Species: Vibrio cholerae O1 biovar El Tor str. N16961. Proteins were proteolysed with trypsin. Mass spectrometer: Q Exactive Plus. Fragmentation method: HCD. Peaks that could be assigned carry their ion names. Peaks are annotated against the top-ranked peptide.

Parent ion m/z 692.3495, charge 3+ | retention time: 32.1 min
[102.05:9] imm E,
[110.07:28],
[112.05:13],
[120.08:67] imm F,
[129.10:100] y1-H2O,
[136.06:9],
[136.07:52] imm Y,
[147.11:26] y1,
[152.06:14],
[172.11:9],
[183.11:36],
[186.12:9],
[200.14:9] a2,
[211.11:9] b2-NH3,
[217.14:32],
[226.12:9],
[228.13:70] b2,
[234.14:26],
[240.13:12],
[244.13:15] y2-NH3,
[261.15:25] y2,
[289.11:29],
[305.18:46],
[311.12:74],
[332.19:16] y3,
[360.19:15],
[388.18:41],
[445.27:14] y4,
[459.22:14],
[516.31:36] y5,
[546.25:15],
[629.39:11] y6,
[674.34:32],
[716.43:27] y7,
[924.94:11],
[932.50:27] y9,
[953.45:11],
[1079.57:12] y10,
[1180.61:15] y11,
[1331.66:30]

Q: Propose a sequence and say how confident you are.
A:
1. LNYSSSDKTFSESIALANK (very high, 99%)

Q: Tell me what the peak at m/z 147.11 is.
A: The signal at m/z 147.11 is annotated y1: the last residue (K), charge 1+.

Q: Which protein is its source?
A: Heme transport protein HutA (VC_A0576, Q9KM13), residues 179 to 197.